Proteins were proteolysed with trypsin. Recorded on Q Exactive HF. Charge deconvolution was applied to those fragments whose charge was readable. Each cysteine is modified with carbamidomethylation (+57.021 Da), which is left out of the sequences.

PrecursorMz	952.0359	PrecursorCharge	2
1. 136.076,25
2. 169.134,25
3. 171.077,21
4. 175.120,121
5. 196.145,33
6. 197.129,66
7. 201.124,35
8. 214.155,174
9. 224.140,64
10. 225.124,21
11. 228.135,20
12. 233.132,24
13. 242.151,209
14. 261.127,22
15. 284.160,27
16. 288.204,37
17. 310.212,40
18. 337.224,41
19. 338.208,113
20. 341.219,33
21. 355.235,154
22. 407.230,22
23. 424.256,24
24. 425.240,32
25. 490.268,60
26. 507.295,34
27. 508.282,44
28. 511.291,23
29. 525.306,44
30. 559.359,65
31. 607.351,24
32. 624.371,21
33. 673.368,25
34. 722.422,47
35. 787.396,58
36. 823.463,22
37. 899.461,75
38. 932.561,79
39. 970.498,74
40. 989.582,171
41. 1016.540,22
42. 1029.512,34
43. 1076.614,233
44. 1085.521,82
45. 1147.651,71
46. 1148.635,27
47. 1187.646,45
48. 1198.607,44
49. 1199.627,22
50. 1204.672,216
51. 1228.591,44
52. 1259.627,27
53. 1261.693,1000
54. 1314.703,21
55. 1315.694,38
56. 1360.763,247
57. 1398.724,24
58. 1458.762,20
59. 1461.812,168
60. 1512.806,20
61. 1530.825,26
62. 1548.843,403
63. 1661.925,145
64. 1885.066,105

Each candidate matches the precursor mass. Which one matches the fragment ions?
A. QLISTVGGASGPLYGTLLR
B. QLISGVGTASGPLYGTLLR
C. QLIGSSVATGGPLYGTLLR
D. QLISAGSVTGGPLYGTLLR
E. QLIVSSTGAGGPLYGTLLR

A - QLISTVGGASGPLYGTLLR. b and y ions that find a matching peak: 16 for A, 13 for B, 11 for C, 12 for D and 10 for E.

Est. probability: 99%
Annotated peaks:
mz,ion
1261.693,y13
1548.843,y16
1360.763,y14
1076.614,y10
1204.672,y12
242.151,b2
214.155,a2
989.582,y9
1461.812,y15
355.235,b3
1661.925,y17
175.120,y1
338.208,b3-NH3
932.561,y8
1147.651,y11
559.359,y5
224.140,b2-H2O
722.422,y6
1187.646,y12-NH3
525.306,b5-H2O
337.224,b3-H2O
288.204,y2
201.124,int IS
425.240,b4-NH3
1530.825,y16-H2O
136.076,imm Y
424.256,b4-H2O
225.124,b2-NH3
624.371,b6-H2O